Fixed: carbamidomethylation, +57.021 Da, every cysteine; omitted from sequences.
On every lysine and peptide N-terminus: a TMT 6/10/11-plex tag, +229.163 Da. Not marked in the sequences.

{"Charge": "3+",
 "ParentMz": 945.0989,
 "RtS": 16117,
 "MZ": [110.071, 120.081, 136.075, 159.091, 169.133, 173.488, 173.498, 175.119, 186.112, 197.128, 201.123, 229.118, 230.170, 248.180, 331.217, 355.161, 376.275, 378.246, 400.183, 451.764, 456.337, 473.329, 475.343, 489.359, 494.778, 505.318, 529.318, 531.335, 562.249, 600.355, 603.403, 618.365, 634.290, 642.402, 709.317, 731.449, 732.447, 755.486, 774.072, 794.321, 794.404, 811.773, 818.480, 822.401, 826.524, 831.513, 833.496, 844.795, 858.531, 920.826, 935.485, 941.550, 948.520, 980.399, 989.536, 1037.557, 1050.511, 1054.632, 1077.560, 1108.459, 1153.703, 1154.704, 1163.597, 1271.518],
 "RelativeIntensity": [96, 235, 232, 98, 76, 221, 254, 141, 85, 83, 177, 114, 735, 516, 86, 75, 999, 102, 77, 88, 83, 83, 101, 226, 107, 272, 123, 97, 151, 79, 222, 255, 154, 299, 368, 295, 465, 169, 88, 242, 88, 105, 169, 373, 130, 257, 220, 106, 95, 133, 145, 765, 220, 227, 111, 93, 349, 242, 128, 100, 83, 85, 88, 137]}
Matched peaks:
- Imm-F, 120.081
- Imm-Y, 136.075
- Imm-W, 159.091
- y1, 175.119
- tag ion, 230.170
- internal DLGN, 400.183
- b3, 562.249
- y6, 634.290
- b4, 709.317
- y7, 794.321
- a5, 794.404
- b5, 822.401
- b6, 935.485
- y8, 980.399
- b7, 1050.511
- y9, 1108.459
- b8, 1163.597
- y10, 1271.518
Rank 1: GDCFILDLGNDIYQWCGSNSNR, 0.99
Elemental formula: C118[13C]4H182N33[15N]O40S2; Calculated monoisotopic mass: 2832.2799 Da; Error: -1.8 ppm; Cleavages seen: 12 of 21; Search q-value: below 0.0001; Precursor neutral mass: 2832.275 Da; Residues whose order the peaks leave open: G1-C3, G9-I12, G17-N21

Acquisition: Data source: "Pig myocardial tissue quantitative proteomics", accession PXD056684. Species sampled: Sus scrofa domesticus. The sample: strain: Large White; material: myocardial tissue. Digestion: trypsin. For these measurements the instrument was Orbitrap Fusion and fragmentation was done by HCD.